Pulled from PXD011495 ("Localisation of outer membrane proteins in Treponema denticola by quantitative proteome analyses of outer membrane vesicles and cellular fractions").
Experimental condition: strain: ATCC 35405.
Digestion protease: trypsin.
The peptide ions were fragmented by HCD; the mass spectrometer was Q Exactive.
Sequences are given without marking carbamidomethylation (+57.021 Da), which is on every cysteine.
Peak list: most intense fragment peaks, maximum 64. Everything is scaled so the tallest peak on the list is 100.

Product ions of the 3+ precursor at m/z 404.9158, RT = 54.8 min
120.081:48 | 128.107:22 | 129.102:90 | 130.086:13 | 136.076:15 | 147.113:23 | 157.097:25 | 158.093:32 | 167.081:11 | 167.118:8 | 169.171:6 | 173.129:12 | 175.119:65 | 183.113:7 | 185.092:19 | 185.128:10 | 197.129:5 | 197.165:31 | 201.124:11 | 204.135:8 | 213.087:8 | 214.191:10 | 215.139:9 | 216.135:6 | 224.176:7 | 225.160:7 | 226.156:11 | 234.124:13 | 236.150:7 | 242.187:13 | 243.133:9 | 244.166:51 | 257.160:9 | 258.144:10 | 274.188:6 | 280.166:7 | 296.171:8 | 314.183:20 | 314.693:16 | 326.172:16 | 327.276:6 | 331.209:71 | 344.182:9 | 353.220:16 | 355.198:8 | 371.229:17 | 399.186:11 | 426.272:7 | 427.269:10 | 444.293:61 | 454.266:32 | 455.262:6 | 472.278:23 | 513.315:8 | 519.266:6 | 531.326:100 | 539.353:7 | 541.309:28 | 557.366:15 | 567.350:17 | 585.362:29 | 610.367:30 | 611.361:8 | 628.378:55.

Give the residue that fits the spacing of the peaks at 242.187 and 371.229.
They sit 129.042 apart, and that matches glutamate (E) (residue mass 129.043).

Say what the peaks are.
int(GV-CO) at 129.102 | int(GV) at 157.097 | y1-NH3 at 158.093 | int(PS-H2O) at 167.081 | int(SL-CO) at 173.129 | y1 at 175.119 | int(SL-H2O) at 183.113 | int(PS) at 185.092 | int(TL-H2O) at 197.129 | int(SL) at 201.124 | a2 at 214.191 | int(TL) at 215.139 | b2-H2O at 224.176 | b2-NH3 at 225.160 | b2 at 242.187 | int(LE) at 243.133 | y2-NH3 at 257.160 | int(SLG) at 258.144 | y2 at 274.188 | y3-NH3 at 314.183 | y6^2+ at 314.693 | int(LET-H2O) at 326.172 | y3 at 331.209 | int(LET) at 344.182 | b3-H2O at 353.220 | int(PSLG) at 355.198 | b3 at 371.229 | y4-NH3 at 427.269 | y4 at 444.293 | b4-H2O at 454.266 | b4 at 472.278 | y5-H2O at 513.315 | y5 at 531.326 | a5 at 557.366 | b5-H2O at 567.350 | b5 at 585.362 | y6-H2O at 610.367 | y6 at 628.378

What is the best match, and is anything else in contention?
{"KLETLPSLGVR": "99%"}